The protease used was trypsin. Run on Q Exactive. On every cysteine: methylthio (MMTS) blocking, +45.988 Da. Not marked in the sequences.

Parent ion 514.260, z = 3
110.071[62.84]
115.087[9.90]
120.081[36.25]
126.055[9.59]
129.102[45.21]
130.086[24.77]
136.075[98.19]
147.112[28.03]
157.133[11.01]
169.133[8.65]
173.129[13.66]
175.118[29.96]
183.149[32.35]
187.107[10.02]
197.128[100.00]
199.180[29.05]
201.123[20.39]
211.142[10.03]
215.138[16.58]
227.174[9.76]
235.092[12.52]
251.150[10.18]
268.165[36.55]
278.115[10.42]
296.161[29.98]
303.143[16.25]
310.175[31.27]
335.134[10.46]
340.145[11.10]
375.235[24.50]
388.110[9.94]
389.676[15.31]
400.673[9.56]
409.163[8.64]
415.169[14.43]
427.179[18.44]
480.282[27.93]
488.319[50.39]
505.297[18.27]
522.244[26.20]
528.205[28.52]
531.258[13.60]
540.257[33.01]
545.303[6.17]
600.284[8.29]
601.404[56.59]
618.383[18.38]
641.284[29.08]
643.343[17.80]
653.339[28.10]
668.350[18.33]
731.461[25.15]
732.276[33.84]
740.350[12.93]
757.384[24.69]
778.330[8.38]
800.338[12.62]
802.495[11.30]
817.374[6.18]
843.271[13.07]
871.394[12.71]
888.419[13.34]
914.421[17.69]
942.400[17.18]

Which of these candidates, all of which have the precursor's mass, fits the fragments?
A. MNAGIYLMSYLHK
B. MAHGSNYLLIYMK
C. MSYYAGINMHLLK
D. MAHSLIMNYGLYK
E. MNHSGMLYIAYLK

Option D. The matched b and y ions number 1 for A, 2 for B, 2 for C, 11 for D and 2 for E.

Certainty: 99%
Fragment matches: immonium Y (136.075); immonium H (110.071); y(1)-H2O (129.102); b(5) (540.257); y(2) (310.175); b(6) (653.339); y(1) (147.112); y(4) (480.282); b(5)-H2O (522.244); y(1)-NH3 (130.086); y(6) (757.384); b(4) (427.179); y(5) (643.343); b(9) 2+ (531.258); y(7) (888.419); y(6)-NH3 (740.350); y(7)-NH3 (871.394); b(3) (340.145); int NYG (335.134); b(4)-H2O (409.163)